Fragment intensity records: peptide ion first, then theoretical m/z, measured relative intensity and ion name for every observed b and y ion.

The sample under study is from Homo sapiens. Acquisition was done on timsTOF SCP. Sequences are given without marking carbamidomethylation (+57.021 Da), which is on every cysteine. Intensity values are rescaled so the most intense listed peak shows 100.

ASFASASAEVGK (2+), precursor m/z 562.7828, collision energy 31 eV
204.134 ... 44 "y2", 303.203 ... 74 "y3", 306.145 ... 73 "b3", 377.182 ... 37 "b4", 432.245 ... 48 "y4",
464.214 ... 48 "b5", 503.282 ... 30 "y5", 535.251 ... 39 "b6", 590.314 ... 29 "y6", 622.283 ... 42 "b7",
661.352 ... 40 "y7", 748.384 ... 100 "y8", 819.421 ... 55 "y9", 822.363 ... 38 "b9", 966.489 ... 51 "y10"

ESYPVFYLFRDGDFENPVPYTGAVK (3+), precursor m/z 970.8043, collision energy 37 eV
368.205 ... 68 "y7++", 374.240 ... 70 "y4", 380.145 ... 75 "b3", 466.266 ... 89 "y9++", 477.198 ... 44 "b4",
523.287 ... 74 "y10++", 576.266 ... 54 "b5", 587.809 ... 89 "y11++", 723.335 ... 85 "b6", 735.404 ... 79 "y7",
804.881 ... 67 "y15++", 834.472 ... 50 "y8", 882.931 ... 79 "y16++", 931.525 ... 42 "y9", 933.423 ... 82 "b15++",
990.444 ... 65 "b16++", 1013.007 ... 86 "y18++", 1038.971 ... 100 "b17++", 1045.568 ... 67 "y10", 1088.505 ... 52 "b18++",
1094.539 ... 66 "y19++", 1168.073 ... 60 "y20++", 1174.610 ... 47 "y11", 1266.134 ... 75 "y22++"

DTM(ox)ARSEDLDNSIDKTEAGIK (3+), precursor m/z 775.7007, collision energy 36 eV
317.218 ... 54 "y3", 364.117 ... 14 "b3", 373.724 ... 54 "y7++", 388.255 ... 34 "y4", 487.779 ... 61 "y9++",
518.224 ... 49 "b9++", 531.295 ... 37 "y10++", 575.738 ... 30 "b10++", 588.317 ... 100 "y11++", 591.255 ... 39 "b5",
618.346 ... 25 "y6", 632.759 ... 40 "b11++", 645.830 ... 27 "y12++", 702.372 ... 50 "y13++", 746.441 ... 36 "y7",
807.330 ... 25 "b7", 861.468 ... 37 "y8", 922.357 ... 25 "b8", 974.552 ... 10 "y9", 981.492 ... 23 "y18++",
1033.453 ... 46 "b19++", 1150.468 ... 25 "b10"

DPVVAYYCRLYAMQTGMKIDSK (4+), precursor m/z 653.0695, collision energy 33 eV
349.172 ... 5 "y3", 389.710 ... 41 "y7++", 482.261 ... 72 "b5", 562.763 ... 20 "b9++", 569.783 ... 100 "y10++",
605.302 ... 49 "y11++", 801.876 ... 40 "b13++", 879.460 ... 52 "y8", 1007.519 ... 25 "y9"

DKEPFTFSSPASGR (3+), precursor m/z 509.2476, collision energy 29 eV
373.172 ... 36 "b3", 390.210 ... 42 "y4", 433.208 ... 82 "b7++", 470.225 ... 74 "b4", 476.724 ... 58 "b8++",
487.262 ... 100 "y5", 520.240 ... 71 "b9++", 574.294 ... 58 "y6", 577.285 ... 38 "y11++", 661.326 ... 38 "y7",
718.341 ... 60 "b6", 808.395 ... 60 "y8", 865.409 ... 20 "b7", 909.442 ... 45 "y9"

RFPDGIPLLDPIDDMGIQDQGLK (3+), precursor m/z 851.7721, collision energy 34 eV
392.211 ... 100 "b7++", 560.304 ... 53 "y5", 611.335 ... 67 "b11++", 686.362 ... 83 "b6", 688.362 ... 42 "y6",
715.353 ... 71 "y13++", 801.446 ... 50 "y7", 829.409 ... 55 "y15++", 896.499 ... 75 "b8", 1009.583 ... 57 "b9",
1104.535 ... 62 "y10", 1124.610 ... 52 "b10"

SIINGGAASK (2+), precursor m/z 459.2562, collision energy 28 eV
314.207 ... 46 "b3", 428.250 ... 37 "b4", 433.241 ... 30 "y5", 490.262 ... 66 "y6", 604.305 ... 60 "y7",
717.389 ... 100 "y8"